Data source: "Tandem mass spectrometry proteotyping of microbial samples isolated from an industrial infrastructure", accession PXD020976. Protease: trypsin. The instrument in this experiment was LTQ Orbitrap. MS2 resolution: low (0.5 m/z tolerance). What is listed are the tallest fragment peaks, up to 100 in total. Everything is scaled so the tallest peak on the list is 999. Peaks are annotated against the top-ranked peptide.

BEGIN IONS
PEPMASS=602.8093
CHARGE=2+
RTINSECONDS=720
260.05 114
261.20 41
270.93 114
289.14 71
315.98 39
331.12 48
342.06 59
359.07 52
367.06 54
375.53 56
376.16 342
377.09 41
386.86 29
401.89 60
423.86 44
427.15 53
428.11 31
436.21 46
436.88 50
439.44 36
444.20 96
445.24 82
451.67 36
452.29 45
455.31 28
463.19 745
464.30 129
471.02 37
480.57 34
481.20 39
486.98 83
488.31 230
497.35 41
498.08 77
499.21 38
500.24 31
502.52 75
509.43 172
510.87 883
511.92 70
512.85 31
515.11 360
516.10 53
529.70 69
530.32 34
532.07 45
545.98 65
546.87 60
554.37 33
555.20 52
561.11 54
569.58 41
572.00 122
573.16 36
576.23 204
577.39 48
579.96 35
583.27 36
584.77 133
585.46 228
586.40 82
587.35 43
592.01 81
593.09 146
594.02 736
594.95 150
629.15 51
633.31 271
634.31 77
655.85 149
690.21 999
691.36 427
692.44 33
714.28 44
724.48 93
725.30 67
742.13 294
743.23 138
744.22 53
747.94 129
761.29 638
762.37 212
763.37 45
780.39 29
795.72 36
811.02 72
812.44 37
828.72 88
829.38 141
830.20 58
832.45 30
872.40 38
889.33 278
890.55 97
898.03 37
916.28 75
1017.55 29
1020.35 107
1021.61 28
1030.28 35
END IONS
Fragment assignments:
289.14 y2
376.16 y3
463.19 y4
576.23 y5
633.31 y6
690.21 y7
761.29 y8
889.33 y9
1020.35 y10
510.87 y10^2+
315.98 b3
444.20 b4
515.11 b5
572.00 b6
629.15 b7
742.13 b8
829.38 b9
916.28 b10
1030.28 b11
270.93 y2-H2O
359.07 y3-NH3
427.15 b4-NH3
498.08 b5-NH3
555.20 b6-NH3
594.02 p-H2O^2+
377.09 y3 isotope
464.30 y4 isotope
516.10 b5 isotope
573.16 b6 isotope
577.39 y5 isotope
634.31 y6 isotope
691.36 y7 isotope
743.23 b8 isotope
762.37 y8 isotope
830.20 b9 isotope
Candidates, best first: {"LAMQAGGLSSNR": "99%"}
Molecular formula: C48H85N17O17S
Error: +0.9 ppm
Precursor neutral mass: 1203.604 Da